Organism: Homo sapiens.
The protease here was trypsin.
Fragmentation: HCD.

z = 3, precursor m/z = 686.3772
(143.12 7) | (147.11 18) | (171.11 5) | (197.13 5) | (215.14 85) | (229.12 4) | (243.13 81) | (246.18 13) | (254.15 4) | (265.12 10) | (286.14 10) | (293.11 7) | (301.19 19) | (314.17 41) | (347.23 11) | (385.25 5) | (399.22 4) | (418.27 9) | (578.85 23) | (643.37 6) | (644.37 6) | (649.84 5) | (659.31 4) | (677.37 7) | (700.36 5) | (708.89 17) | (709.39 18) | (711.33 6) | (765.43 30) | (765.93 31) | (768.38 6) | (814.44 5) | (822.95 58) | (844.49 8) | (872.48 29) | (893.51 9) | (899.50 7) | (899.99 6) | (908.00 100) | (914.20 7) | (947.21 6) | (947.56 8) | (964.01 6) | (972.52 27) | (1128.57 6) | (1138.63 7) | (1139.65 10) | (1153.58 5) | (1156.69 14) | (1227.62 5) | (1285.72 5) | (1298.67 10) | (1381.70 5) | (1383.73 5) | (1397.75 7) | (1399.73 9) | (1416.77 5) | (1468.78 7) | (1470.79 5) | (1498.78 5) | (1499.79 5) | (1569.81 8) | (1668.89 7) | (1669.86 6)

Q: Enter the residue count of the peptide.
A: 18 residues.

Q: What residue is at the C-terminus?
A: It is lysine (K).

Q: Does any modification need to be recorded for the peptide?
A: Yes, the peptide carries carbamidomethylation on C13.

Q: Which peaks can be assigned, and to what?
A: y(16)++ at 908.00, a(2) at 215.14, b(2) at 243.13, y(14)++ at 822.95, b(3) at 314.17, y(13)++ M+1 at 765.93, y(13)++ at 765.43, y(15)++ at 872.48, y(17)++ at 972.52, y(10)++ at 578.85, y(1) at 147.11, y(12)++ M+1 at 709.39, y(12)++ at 708.89, y(10) at 1156.69, y(2) at 246.18, y(3) at 347.23, y(10)-NH3 at 1139.65, int(AVD) at 286.14, y(4) at 418.27, int(AV-CO) at 143.12, y(6) at 677.37, y(17)-NH3++ at 964.01, y(11)++ at 643.37, int(AV) at 171.11, y(12) at 1416.77, int(AVDL) at 399.22, int(DL) at 229.12

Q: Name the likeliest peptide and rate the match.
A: LEAVDLMEPRLIC[+57.0215]VATVK
Confidence in the match: 0.99

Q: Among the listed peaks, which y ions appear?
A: y1, y2, y3, y4, y6, y10, y11, y12, y13, y14, y15, y16 and y17.

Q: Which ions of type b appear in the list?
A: b2 and b3.

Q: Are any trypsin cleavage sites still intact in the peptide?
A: Missed after R10; count 1.